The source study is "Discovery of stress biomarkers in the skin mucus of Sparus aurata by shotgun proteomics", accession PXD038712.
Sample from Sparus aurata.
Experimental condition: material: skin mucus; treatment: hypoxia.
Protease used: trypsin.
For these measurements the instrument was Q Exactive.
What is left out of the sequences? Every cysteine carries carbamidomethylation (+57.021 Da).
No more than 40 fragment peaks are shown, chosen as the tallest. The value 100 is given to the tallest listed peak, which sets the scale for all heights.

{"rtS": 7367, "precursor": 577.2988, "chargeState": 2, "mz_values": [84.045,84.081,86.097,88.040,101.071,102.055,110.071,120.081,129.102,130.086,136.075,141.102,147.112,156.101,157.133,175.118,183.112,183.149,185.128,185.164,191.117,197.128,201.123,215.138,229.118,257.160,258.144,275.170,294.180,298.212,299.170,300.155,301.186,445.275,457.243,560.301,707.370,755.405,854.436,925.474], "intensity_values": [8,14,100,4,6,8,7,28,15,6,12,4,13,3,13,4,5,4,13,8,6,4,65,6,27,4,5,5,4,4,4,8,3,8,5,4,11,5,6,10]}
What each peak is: y1 = 147.112 | y2 = 275.170 | y4 = 445.275 | y5 = 560.301 | y6 = 707.370 | y7 = 854.436 | y8 = 925.474 | b2 = 229.118 | b3 = 300.155 | y1-H2O = 129.102 | y1-NH3 = 130.086 | y2-H2O = 257.160 | y2-NH3 = 258.144 | a1 = 88.040 | a2 = 201.123 | int. IA-CO = 157.133 | int. IA = 185.128 | int. GLQ = 299.170 | immonium Q-NH3 = 84.045 | immonium K-NH3 = 84.081 | immonium L/I = 86.097 | immonium Q = 101.071 | immonium F = 120.081
Top hit: DIAFFDGLQK
Confidence: 0.99
Other possibilities: -
Modified residues: none
Calculated monoisotopic mass: 1152.5815 Da
Explained intensity: 80%
Protein: Plakophilin 3a (PKP3, A0A671U3G5)
Position in protein: 787-796
Species: Sparus aurata
Neutral mass: 1152.583 Da
Residues whose order the peaks leave open: D1-I2, G7-L8